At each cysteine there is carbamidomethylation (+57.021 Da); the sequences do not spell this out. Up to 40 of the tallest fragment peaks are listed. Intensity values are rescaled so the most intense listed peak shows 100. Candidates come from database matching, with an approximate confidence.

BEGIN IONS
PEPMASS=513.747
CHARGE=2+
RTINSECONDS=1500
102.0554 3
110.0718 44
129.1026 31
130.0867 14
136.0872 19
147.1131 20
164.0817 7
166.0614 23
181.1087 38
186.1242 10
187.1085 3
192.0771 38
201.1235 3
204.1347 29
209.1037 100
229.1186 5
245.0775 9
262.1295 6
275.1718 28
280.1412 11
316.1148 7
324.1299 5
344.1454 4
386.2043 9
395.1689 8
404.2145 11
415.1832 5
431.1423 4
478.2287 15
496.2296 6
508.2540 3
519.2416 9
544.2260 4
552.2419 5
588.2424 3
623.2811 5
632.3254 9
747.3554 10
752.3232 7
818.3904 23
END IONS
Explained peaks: imm(E) 102.0554 | imm(H) 110.0718 | y1-H2O 129.1026 | y1-NH3 130.0867 | y1 147.1131 | a2 181.1087 | y2-H2O 186.1242 | y2-NH3 187.1085 | int. DI-CO 201.1235 | y2 204.1347 | b2 209.1037 | int. DI 229.1186 | int. DE 245.0775 | b3-H2O 262.1295 | y3 275.1718 | b3 280.1412 | int. DEA 316.1148 | int. HAD 324.1299 | int. DID 344.1454 | y4-H2O 386.2043 | b4 395.1689 | y4 404.2145 | int. ADID 415.1832 | y9 2+ 478.2287 | b5 508.2540 | y5 519.2416 | b6 623.2811 | y6 632.3254 | y7 747.3554 | b7 752.3232 | y8 818.3904
Possible peptides: {"AHADIDEAGK": "99%"}
Mods: none
Formula: C42H67N13O17
Explained intensity: 82%
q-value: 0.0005
Observed mass: 1025.479 Da

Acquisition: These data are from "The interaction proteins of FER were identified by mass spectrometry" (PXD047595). Sample: Arabidopsis thaliana. Enzyme used for proteolysis: trypsin. Fragmentation was carried out by HCD, with Q Exactive Plus as the instrument.